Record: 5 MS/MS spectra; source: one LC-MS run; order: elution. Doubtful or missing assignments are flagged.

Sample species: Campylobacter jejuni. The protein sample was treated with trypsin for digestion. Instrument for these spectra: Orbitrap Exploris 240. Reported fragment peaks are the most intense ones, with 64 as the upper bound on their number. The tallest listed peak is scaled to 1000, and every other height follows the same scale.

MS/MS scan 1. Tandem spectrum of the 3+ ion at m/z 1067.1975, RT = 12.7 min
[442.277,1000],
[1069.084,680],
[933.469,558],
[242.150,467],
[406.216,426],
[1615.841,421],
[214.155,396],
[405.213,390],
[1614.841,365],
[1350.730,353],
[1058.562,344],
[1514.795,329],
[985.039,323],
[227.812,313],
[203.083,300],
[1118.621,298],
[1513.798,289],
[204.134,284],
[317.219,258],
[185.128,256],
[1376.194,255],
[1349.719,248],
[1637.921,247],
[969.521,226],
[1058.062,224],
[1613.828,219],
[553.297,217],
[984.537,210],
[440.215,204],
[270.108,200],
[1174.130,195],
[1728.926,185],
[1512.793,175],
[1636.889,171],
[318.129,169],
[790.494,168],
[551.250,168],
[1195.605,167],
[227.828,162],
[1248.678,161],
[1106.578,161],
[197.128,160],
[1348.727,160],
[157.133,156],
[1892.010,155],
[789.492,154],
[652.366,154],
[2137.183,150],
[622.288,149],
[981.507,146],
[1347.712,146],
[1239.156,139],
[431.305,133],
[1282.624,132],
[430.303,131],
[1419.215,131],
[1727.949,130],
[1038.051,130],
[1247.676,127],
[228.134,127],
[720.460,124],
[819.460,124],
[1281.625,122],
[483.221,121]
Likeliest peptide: FSQSGSEMSALLGRIPSAVGYQPTLASEMGK
Conf.: good
Also possible: none
Theoretical neutral mass: 3198.5689 Da
Annotation: {"y2": 204.134, "y5": 551.250, "y6": 622.288, "y9": 933.469, "y12": 1281.625, "y19^2+": 981.507, "y20^2+": 1038.051, "y24^2+": 1239.156, "y28^2+": 1419.215, "y12 iso1": 1282.624}

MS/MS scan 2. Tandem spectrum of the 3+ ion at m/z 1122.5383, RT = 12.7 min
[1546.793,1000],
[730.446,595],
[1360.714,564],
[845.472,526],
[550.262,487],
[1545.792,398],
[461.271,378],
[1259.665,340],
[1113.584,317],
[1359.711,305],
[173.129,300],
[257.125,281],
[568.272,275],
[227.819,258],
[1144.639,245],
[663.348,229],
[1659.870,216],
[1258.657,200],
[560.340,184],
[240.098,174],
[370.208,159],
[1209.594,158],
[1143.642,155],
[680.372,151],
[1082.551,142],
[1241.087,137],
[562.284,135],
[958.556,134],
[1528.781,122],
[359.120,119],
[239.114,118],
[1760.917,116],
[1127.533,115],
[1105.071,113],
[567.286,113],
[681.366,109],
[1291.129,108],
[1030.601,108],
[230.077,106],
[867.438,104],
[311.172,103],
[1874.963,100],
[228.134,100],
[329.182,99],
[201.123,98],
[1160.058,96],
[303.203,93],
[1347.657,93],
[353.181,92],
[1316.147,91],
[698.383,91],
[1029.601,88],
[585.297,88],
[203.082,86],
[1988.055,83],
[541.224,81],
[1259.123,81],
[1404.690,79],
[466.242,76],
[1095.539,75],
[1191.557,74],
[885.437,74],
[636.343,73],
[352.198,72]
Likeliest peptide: SINDELNVVEGM[Oxidation]QFDRGYLSPYFITNAEK
Conf.: good
Also possible: none
Theoretical neutral mass: 3364.5922 Da
Annotation: {"y5": 562.284, "y9": 1082.551, "y10^2+": 585.297, "y20^2+": 1191.557, "y21^2+": 1241.087, "y23^2+": 1347.657, "b2": 201.123, "b8": 885.437, "y3-H2O": 329.182, "b5-H2O": 541.224, "b10-H2O": 1095.539, "a2": 173.129}

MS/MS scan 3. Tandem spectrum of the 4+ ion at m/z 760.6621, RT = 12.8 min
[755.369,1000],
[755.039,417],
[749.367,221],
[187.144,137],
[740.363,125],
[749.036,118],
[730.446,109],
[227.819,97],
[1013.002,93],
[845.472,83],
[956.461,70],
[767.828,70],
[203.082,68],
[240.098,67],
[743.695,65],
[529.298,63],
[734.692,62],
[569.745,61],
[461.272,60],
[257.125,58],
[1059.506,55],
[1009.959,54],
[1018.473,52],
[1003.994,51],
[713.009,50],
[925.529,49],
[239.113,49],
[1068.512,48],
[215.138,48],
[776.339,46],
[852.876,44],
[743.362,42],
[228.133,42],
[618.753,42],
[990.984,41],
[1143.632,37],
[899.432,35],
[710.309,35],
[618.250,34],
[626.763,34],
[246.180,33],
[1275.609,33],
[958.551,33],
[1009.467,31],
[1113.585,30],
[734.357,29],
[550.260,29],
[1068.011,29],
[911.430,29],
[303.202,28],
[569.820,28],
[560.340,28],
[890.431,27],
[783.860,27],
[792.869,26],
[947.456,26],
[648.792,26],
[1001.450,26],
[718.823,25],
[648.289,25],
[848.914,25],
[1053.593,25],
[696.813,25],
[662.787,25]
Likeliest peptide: TIAMDMTDGLVRGLKAEALGAPISVPVGEK
Conf.: tentative
Also possible: none
Annotation: {"y5": 529.298, "y9": 925.529, "y11": 1053.593, "b2": 215.138, "a2": 187.144}

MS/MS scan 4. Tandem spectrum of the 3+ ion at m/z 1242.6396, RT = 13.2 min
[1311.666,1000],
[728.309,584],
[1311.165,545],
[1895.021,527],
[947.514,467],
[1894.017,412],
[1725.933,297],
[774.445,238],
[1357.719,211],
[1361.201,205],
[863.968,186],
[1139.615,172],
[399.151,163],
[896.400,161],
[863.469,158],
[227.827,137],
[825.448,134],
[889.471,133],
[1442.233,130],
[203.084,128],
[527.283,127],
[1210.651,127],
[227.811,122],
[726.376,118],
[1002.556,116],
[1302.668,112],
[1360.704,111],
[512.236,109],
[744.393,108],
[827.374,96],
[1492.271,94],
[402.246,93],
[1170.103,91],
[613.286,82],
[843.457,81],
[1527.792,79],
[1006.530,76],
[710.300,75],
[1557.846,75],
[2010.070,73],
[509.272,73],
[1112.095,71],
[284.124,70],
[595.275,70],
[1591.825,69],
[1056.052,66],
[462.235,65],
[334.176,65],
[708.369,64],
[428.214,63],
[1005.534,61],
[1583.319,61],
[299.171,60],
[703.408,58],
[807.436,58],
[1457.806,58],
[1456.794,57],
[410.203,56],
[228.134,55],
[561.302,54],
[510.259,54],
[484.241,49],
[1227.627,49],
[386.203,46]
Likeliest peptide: GSITSVQAVYVPADDLTDPAPATVFAHLDATTVLNR
Conf.: good
Also possible: none
Theoretical neutral mass: 3724.8948 Da
Annotation: {"y3": 402.246, "y6": 703.408, "y7": 774.445, "y8": 889.471, "y9": 1002.556, "y10": 1139.615, "y11": 1210.651, "y12": 1357.719, "y13": 1456.794, "y14": 1557.846, "y16": 1725.933, "y16^2+": 863.469, "y18": 1894.017, "y18^2+": 947.514, "y21^2+": 1112.095, "y25^2+": 1311.165, "y26^2+": 1360.704, "y27^2+": 1442.233, "b8": 744.393, "b9": 843.457, "b10": 1006.530, "y10-H2O^2+": 561.302, "y25-NH3^2+": 1302.668, "b5-H2O": 428.214, "b6-H2O": 527.283, "b8-H2O": 726.376, "b9-H2O": 825.448, "int VQ": 228.134, "int PAD": 284.124, "int VQA": 299.171, "int AVY": 334.176, "int SVQA": 386.203, "int PADD": 399.151, "int QAVY": 462.235, "int PADDL": 512.236, "int PADDLT": 613.286, "y16^2+ iso1": 863.968, "y25^2+ iso1": 1311.666, "y26^2+ iso1": 1361.201, "y13 iso1": 1457.806, "y18 iso1": 1895.021}

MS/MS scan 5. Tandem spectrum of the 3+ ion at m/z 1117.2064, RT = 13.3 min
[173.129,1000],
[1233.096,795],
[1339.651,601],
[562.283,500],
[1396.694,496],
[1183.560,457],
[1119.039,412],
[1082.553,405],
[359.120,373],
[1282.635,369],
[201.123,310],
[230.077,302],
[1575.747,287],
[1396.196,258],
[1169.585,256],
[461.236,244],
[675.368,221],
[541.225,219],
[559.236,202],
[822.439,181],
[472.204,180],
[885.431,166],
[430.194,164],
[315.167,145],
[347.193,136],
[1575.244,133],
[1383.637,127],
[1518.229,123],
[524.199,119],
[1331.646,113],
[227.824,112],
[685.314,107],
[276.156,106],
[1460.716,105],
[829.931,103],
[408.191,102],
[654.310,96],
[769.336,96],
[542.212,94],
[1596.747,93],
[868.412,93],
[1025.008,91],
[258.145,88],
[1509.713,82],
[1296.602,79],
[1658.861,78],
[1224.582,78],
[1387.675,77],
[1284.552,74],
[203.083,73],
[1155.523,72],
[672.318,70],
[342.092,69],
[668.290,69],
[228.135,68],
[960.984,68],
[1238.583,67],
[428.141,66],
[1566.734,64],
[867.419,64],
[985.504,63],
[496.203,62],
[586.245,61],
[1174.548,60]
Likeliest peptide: SINDELNVVEGMQFDRGYLSPYFITNAEK
Conf.: firm
Also possible: none
Theoretical neutral mass: 3348.5973 Da
Annotation: {"y2": 276.156, "y3": 347.193, "y4": 461.236, "y5": 562.283, "y6": 675.368, "y7": 822.439, "y8": 985.504, "y9": 1082.553, "y10": 1169.585, "y14": 1658.861, "y14^2+": 829.931, "y16^2+": 960.984, "y17^2+": 1025.008, "y19^2+": 1119.039, "y20^2+": 1183.560, "y21^2+": 1233.096, "y22^2+": 1282.635, "y23^2+": 1339.651, "y24^2+": 1396.196, "y25^2+": 1460.716, "y26^2+": 1518.229, "y27^2+": 1575.244, "b2": 201.123, "b3": 315.167, "b4": 430.194, "b5": 559.236, "b6": 672.318, "b8": 885.431, "y2-H2O": 258.145, "y21-NH3^2+": 1224.582, "y24-NH3^2+": 1387.675, "y26-NH3^2+": 1509.713, "y27-NH3^2+": 1566.734, "b5-H2O": 541.225, "b5-NH3": 542.212, "b6-H2O": 654.310, "b7-NH3": 769.336, "b8-H2O": 867.419, "b8-NH3": 868.412, "b21-NH3^2+": 1174.548, "a2": 173.129, "int IN": 228.135, "int ND": 230.077, "int NDE": 359.120, "int PYF": 408.191, "int INDE": 472.204, "y24^2+ iso1": 1396.694, "y27^2+ iso1": 1575.747}